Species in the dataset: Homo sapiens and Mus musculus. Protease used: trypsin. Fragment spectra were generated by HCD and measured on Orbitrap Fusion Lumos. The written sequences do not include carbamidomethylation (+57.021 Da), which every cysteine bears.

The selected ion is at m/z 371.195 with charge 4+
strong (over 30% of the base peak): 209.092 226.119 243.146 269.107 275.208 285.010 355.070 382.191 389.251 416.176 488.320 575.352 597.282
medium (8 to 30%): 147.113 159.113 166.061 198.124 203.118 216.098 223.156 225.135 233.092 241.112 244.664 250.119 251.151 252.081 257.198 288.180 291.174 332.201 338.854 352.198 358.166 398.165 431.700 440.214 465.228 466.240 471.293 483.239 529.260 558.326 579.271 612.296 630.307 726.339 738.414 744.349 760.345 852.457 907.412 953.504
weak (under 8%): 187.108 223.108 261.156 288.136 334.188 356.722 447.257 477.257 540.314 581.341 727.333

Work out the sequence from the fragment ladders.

Precursor record: m/z 371.195 | charge 4+ | neutral mass 1480.751 Da.

y series | from C-terminus | start H2O + H+ (19.018):
y1 147.113: +128.095 = K
y2 275.208: +128.095 = K
y3 389.251: +114.043 = N
y4 488.320: +99.069 = V
y5 575.352: +87.032 = S
y6 738.414: +163.062 = Y
y7 852.457: +114.043 = N
y8 953.504: +101.047 = T
Remaining mass between the last y ion and MH+: 528.25 = a gap (residues unknown)

b ions read from the N-terminal end; the starting point is a proton (1.007):
b? 416.176: +415.169 = a gap (residues unknown)
b? 529.260: +113.084 = L/I
b? 630.307: +101.047 = T
b? 744.349: +114.042 = N
b? 907.412: +163.063 = Y

So far the sequence reads [415.169]LTNYSVNKK, with masses in place of the unread parts. Mass does not tell L from I, so L stands for either.

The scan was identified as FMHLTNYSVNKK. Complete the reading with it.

The gap of 415.169 is FMH, calculated 415.168.
The peptide's calculated mass is 1480.750 Da.

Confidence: 99%
Explained peaks: 147.113 [y1], 159.113 [int. SV-CO], 187.108 [int. SV], 216.098 [int. TN], 223.156 [int. HL-CO], 241.112 [int. MH-CO], 243.146 [int. NK], 244.664 [y4^2], 251.151 [int. HL], 257.198 [y2-H2O], 269.107 [int. MH], 275.208 [y2], 288.180 [y5^2], 334.188 [int. HLT-H2O], 352.198 [int. HLT], 382.191 [int. MHL], 389.251 [y3], 398.165 [b3-H2O], 416.176 [b3], 466.240 [int. HLTN], 471.293 [y4-NH3], 477.257 [y8^2], 483.239 [int. MHLT], 488.320 [y4], 529.260 [b4], 558.326 [y5-NH3], 575.352 [y5], 612.296 [b5-H2O], 630.307 [b5], 726.339 [b6-H2O], 738.414 [y6], 744.349 [b6], 852.457 [y7], 907.412 [b7], 953.504 [y8]